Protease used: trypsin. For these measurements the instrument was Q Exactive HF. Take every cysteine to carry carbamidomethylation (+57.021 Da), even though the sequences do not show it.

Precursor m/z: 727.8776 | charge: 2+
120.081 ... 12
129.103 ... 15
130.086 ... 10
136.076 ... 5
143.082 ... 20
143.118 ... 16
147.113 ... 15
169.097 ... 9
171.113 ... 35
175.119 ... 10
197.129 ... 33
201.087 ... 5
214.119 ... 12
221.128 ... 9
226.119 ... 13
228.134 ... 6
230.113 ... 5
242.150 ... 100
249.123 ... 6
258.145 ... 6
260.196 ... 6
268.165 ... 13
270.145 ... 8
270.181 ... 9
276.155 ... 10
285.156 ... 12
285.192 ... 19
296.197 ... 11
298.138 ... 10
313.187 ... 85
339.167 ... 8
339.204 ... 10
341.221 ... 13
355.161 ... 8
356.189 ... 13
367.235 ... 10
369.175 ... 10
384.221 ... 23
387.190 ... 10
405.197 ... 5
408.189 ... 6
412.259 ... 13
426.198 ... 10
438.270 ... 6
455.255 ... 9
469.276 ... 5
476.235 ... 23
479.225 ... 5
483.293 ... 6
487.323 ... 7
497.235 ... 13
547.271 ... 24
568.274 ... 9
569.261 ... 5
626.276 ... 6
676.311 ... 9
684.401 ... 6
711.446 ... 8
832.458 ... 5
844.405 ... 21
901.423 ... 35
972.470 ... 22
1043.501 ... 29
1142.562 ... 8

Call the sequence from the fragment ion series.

Taking the precursor at m/z 727.8776 with its charge of 2+, we get a neutral mass of 1453.741 Da.

y series, read from the C-terminus, beginning at water plus a proton (19.018):
y1 147.113: +128.095 = K
y2 276.155: +129.042 = E
y3 405.197: +129.042 = E
y4 476.235: +71.038 = A
y5 547.271: +71.036 = A
y6 676.311: +129.040 = E
y8 844.405: +168.094 = a gap (could be A + P, in either order)
y9 901.423: +57.018 = G
y10 972.470: +71.047 = A
y11 1043.501: +71.031 = A
y12 1142.562: +99.061 = V
The last y ion falls 312.19 short of MH+, which corresponds to possibly R + R

The b series is read from the N-terminus and starts from a proton (1.007):
b2 143.082: +142.075 = possibly A + A
b3 242.150: +99.068 = V
b4 313.187: +71.037 = A
b5 412.259: +99.072 = V
b6 483.293: +71.034 = A

These steps get as far as {142.075}VAVAAG{168.094}EAAEEK, leaving the gaps open.

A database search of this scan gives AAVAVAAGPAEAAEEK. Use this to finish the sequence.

The gap of 142.075 is AA, calculated 142.074.
The gap of 168.094 is PA, calculated 168.090.
Calculated mass 1453.741 Da; observed 1453.741 Da.

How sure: 99%
Peak identities: 242.150 -> b(3); 313.187 -> b(4); 901.423 -> y(9); 171.113 -> int(AV); 1043.501 -> y(11); 547.271 -> y(5); 476.235 -> y(4); 972.470 -> y(10); 844.405 -> y(8); 143.082 -> b(2); 285.192 -> a(4); 143.118 -> int(AV-CO); 129.103 -> y(1)-H2O; 147.113 -> y(1); 341.221 -> int(AVAV); 412.259 -> b(5); 226.119 -> int(AGP); 369.175 -> int(PAEA); 298.138 -> int(PAE); 130.086 -> y(1)-NH3; 276.155 -> y(2); 387.190 -> y(3)-H2O; 169.097 -> int(PA); 676.311 -> y(6); 270.181 -> int(VAV); 355.161 -> int(GPAE); 1142.562 -> y(12); 258.145 -> y(2)-H2O; 483.293 -> b(6); 569.261 -> int(PAEAAE); 201.087 -> int(AE); 405.197 -> y(3)